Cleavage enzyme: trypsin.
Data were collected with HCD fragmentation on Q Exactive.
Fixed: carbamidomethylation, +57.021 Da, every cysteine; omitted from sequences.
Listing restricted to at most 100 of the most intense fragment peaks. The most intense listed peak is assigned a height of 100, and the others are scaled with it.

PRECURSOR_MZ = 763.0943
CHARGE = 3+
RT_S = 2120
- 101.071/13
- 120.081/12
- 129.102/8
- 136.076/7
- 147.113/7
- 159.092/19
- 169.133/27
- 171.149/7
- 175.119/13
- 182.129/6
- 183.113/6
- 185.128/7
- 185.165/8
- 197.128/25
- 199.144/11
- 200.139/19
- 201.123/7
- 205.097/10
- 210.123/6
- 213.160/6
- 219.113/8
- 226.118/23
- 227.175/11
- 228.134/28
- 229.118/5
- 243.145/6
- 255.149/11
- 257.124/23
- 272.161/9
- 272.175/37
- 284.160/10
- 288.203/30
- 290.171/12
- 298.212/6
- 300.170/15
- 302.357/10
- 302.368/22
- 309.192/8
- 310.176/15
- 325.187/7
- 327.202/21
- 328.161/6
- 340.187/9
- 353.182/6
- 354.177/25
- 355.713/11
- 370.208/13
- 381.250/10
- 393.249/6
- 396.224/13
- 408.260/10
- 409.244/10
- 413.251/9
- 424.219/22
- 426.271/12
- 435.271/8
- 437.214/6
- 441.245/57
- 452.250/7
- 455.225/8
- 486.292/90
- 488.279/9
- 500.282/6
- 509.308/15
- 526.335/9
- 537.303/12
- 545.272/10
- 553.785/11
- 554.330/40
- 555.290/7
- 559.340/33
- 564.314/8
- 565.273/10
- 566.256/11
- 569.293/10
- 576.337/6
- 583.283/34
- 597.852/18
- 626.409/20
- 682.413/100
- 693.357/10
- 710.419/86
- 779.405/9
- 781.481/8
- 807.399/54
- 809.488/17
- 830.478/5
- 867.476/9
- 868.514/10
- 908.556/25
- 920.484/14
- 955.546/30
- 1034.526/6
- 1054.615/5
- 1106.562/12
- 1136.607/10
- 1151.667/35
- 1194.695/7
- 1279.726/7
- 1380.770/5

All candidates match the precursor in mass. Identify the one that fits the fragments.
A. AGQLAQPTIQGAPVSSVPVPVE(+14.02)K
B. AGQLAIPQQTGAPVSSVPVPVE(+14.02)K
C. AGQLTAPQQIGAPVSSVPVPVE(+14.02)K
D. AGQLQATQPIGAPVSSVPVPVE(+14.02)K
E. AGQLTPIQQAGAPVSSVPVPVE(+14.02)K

Final answer: B, AGQLAIPQQTGAPVSSVPVPVE(+14.02)K. Totals of matched b and y ions: 16 for A, 18 for B, 14 for C, 15 for D and 14 for E.

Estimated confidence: 90%
Interpreted peaks:
mz,ion
682.413,y6
486.292,y4
441.245,b5
554.330,b6
1151.667,y11
583.283,int PQQTGA
955.546,y9
354.177,int PQQ
257.124,b3
226.118,int GAP
424.219,b5-NH3
101.071,a2
370.208,b4
537.303,b6-NH3
290.171,y2
426.271,int QLAI
868.514,y8
284.160,int PVS
1136.607,b12
526.335,a6
272.161,y2-H2O
413.251,a5
867.476,y17(2+)
340.187,int PVE(+14.02)
781.481,y7
455.225,int PQQT
129.102,y1-H2O
1279.726,y13
147.113,y1
325.187,int GAPV
298.212,int LAI
353.182,b4-NH3
393.249,int VPVP
576.337,y11(2+)
1380.770,y14
1054.615,y10